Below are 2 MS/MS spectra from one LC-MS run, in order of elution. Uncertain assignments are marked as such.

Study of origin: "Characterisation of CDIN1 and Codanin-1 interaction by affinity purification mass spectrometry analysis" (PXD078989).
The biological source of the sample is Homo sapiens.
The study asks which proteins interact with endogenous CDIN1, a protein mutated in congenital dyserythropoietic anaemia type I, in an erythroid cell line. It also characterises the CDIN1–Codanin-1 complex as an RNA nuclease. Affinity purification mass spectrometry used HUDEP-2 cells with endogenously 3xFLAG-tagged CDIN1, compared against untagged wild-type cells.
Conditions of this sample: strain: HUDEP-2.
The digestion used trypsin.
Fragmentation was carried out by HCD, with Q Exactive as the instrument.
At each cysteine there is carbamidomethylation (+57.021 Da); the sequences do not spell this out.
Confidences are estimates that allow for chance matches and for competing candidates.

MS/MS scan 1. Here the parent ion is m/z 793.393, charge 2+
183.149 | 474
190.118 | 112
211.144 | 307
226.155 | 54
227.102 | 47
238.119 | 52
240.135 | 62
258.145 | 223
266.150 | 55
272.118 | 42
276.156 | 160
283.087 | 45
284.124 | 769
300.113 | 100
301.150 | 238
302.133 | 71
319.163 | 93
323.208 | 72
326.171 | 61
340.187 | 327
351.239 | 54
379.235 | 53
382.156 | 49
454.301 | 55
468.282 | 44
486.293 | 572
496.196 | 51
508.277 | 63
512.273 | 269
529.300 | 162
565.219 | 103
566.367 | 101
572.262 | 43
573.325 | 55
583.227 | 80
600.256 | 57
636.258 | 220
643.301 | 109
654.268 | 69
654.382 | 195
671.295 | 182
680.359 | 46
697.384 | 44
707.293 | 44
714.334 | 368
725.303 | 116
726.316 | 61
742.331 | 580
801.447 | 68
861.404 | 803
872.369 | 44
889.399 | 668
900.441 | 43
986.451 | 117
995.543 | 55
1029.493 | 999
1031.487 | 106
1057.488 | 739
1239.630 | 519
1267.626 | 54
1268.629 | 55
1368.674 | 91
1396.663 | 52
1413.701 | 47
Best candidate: GGAATKAGQEDAPPSTK
Reliability: 60%
Peaks accounted for:
y10 1029.493
b12 1057.488
y5-NH3 512.273
y5 529.300
b11 986.451

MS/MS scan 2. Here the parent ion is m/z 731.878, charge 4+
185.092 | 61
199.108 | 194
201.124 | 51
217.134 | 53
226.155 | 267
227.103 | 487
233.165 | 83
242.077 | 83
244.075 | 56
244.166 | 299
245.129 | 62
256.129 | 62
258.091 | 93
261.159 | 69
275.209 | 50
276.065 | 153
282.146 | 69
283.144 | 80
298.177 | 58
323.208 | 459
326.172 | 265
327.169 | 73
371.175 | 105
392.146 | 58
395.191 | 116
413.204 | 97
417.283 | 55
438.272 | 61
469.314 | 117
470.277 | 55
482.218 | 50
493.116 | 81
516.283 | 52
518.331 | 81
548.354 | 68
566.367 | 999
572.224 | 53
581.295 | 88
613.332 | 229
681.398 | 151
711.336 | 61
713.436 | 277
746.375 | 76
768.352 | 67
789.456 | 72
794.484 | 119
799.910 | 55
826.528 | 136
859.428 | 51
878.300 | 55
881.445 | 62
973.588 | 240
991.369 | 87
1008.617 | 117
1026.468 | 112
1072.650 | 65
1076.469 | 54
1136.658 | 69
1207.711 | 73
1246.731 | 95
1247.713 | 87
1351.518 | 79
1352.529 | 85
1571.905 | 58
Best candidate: MKFDIFEDYASPTTAAQTLLYTAAKK
Reliability: 90%
Residues the ladder does not order: M1-D8, Y9-S11, P12-A15, A16-Q17, T18-L19
Peaks accounted for:
y6 681.398
y7 794.484
y9 1008.617
b8 1026.468
y5 518.331
y11 1207.711
y15²⁺ 789.456
y4 417.283
y2 275.209
Probable co-eluting peptide: DCGCKPCICTVPEVSSVFIFPPKPK [z=4] - y2 244.166, b2 276.065, y4 469.314, b4 493.116, y5 566.367, y6 713.436, y7 826.528, b7 878.300, y8 973.588, y11 1246.731